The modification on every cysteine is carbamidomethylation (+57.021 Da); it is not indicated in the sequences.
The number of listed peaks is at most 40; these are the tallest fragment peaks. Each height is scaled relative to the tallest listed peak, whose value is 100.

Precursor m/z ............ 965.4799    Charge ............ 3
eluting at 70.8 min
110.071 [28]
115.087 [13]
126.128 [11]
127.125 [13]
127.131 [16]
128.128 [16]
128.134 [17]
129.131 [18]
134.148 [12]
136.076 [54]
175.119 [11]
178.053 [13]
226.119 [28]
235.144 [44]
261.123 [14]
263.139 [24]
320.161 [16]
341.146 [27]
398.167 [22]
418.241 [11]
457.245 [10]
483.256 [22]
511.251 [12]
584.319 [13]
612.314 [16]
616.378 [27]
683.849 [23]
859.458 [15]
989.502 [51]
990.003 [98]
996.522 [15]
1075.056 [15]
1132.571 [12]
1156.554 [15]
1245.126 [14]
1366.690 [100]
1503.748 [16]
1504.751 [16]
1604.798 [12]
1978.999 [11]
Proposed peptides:
1) VYGSPQDGIPYLTHPLCHQDVVSVGR (prob. 0.90)
Modifications: only the fixed ones
Formula: C128H196N36O39S
Mass error: -0.1 ppm
Share of listed intensity explained: 75%
Bond coverage: 12 of 25
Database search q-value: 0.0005
From protein: Probable thioesterase PNKD (Pnkd, Q69ZP3)
Position in protein: 193-218
Protein's organism: Mus musculus
Fragment matches: 110.07: H immonium | 136.08: Y immonium | 175.12: y1 | 226.12: internal PQ | 235.14: a2 | 261.12: internal PY | 263.14: b2 | 320.16: b3 | 341.15: internal PQD | 398.17: internal PQDG | 418.24: y4 | 511.25: internal PQDGI | 612.31: internal PYLTH | 616.38: y6 | 683.85: y12^2+ | 859.46: y8 | 989.50: y17^2+ | 990.00: y17^2+ 13C | 996.52: y9 | 1156.55: y10 | 1366.69: y12 | 1503.75: y13 | 1504.75: y13 13C | 1604.80: y14

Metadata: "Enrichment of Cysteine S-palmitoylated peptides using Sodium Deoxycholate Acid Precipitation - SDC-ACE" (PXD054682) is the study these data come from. Organisms in this study: Acyrthosiphon pisum and Mus musculus. Sample details: material: tissue membrane protein fraction (pooled TMT mix of six tissues); tmt channels: kidney, heart, brain, liver, brown adipose tissue, white adipose tissue (2 replicates each), tissue mixture; extract: SDC-ACE enriched de-palmitoylated peptides; method: TMTpro labelling, high pH RP fractionation, Orbitrap Exploris 480, HCD; fraction: high pH fraction 03. Protease: trypsin. Fragmentation technique: HCD.